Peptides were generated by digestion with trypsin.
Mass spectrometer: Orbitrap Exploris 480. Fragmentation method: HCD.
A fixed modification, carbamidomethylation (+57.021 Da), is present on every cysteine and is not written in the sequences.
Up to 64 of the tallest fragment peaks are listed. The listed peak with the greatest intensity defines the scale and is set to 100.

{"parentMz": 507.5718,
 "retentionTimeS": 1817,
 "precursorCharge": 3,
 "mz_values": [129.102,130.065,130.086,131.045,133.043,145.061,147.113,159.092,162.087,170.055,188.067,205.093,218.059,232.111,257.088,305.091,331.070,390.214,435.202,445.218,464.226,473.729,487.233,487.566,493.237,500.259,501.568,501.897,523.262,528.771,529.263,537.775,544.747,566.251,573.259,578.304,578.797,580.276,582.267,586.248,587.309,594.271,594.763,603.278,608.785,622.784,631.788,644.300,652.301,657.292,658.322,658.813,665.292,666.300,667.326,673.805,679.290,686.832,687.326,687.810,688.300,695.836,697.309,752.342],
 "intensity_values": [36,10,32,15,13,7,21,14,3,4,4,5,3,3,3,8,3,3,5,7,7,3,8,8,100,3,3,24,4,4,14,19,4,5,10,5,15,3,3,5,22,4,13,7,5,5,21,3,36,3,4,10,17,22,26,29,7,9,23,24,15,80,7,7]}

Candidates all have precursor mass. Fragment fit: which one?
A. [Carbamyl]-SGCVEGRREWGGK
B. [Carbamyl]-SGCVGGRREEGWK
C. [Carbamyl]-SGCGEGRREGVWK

Option B. Tally of matched b and y ions: 8 for A, 10 for B and 8 for C.

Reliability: fairly confident, 85%
Assignments: y1-H2O (129.102) | y1-NH3 (130.086) | b1 (131.045) | immonium C(cam) (133.043) | y1 (147.113) | immonium W (159.092) | b2-H2O (170.055) | b2 (188.067) | int(GC) (218.059) | y3 (390.214) | y11^3 (445.218) | y12^3 (464.226) | y8-H2O^2 (500.259) | prec-H2O^3 (501.568) | prec-NH3^3 (501.897) | y9-H2O^2 (528.771) | y9-NH3^2 (529.263) | y9^2 (537.775) | b10^2 (566.251) | y10-H2O^2 (578.304) | y10-NH3^2 (578.797) | b11-NH3^2 (586.248) | y10^2 (587.309) | b11^2 (594.763) | y11-H2O^2 (658.322) | y11-NH3^2 (658.813) | y11^2 (667.326) | b12-NH3^2 (679.290) | y12-H2O^2 (686.832) | y12-NH3^2 (687.326) | y12^2 (695.836)